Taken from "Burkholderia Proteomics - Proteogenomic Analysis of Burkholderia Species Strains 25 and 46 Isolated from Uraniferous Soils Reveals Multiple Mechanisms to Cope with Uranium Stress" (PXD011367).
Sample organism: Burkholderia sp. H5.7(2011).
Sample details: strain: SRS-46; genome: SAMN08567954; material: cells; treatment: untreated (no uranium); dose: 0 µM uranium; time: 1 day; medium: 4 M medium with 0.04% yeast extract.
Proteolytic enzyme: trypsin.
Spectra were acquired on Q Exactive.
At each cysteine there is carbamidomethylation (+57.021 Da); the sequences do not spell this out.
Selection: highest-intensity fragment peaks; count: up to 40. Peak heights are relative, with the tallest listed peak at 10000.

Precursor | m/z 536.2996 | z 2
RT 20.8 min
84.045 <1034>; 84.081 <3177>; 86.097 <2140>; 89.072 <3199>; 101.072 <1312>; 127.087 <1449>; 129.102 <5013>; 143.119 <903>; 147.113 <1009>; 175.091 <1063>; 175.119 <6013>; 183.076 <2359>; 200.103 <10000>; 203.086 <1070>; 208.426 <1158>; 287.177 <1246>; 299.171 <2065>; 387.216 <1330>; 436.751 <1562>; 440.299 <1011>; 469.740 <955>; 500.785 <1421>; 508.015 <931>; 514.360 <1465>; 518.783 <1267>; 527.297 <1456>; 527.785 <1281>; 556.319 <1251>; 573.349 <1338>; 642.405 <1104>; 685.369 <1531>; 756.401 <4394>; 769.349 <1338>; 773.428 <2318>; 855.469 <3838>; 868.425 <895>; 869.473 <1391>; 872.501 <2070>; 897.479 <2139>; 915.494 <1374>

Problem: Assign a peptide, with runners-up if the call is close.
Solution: AQVAELRER
Est. probability: 99%

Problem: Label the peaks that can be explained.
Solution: imm E-H2O 84.045 | imm L/I 86.097 | imm Q 101.072 | y1 175.119 | b2-NH3 183.076 | b2 200.103 | y4++ 287.177 | b3 299.171 | y6++ 387.216 | y7++ 436.751 | y8++ 500.785 | precursor-H2O++ 527.297 | precursor-NH3++ 527.785 | y4-NH3 556.319 | y4 573.349 | y5-NH3 685.369 | y6-NH3 756.401 | y6 773.428 | y7-NH3 855.469 | y7 872.501 | b8 897.479

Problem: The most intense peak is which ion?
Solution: The identity of the m/z 200.103 peak is b2: the first 2 residues (AQ), charge 1+.

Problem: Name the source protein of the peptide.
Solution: Phytanoyl-CoA dioxygenase (NCTC10661_04393, A0AAE8T4Y8, Burkholderia cepacia), residues 12 to 20; number of other genes with the same peptide: 8.